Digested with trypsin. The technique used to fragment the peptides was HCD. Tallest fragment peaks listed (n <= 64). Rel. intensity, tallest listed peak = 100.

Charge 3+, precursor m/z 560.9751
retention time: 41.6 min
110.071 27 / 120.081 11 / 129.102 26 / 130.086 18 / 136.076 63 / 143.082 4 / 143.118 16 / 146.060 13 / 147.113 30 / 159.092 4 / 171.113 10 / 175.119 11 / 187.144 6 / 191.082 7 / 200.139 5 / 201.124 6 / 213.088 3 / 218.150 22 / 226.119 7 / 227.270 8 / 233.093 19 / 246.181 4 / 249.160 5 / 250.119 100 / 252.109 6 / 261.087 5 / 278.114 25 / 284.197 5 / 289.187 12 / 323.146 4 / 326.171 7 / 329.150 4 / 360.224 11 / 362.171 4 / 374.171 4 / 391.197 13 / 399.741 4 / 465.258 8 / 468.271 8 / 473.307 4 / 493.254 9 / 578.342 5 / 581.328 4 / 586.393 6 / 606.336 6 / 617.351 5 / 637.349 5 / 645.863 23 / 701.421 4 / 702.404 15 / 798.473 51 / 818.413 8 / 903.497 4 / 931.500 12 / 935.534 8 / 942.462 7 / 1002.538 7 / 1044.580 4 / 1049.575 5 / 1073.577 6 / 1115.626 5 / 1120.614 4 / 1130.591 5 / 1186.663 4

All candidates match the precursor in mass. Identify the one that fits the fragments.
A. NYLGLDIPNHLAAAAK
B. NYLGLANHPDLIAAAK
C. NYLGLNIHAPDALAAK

The peptide is NYLGLANHPDLIAAAK (B). Totals of matched b and y ions: 10 for A, 18 for B and 10 for C.

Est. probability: 0.99
Marked peaks: a2 250.119 | immonium Y 136.076 | y8 798.473 | y1 147.113 | immonium H 110.071 | y1-H2O 129.102 | b2 278.114 | y13 2+ 645.863 | y2 218.150 | y1-NH3 130.086 | internal LG-CO 143.118 | y14 2+ 702.404 | b3 391.197 | y3 289.187 | y4 360.224 | internal LG 171.113 | y9 2+ 468.271 | y9 935.534 | internal PDL 326.171 | internal NH 252.109 | y6 586.393 | y2-NH3 201.124 | y13-NH3 2+ 637.349 | internal LGL 284.197 | y12 2+ 617.351 | y10 1049.575 | b2-NH3 261.087 | y2-H2O 200.139 | b3-NH3 374.171 | internal ANH 323.146 | internal PDLIAA 581.328 | y11 1120.614 | y5 473.307 | y7 701.421 | internal AA 143.082 | y8 2+ 399.741 | internal PD 213.088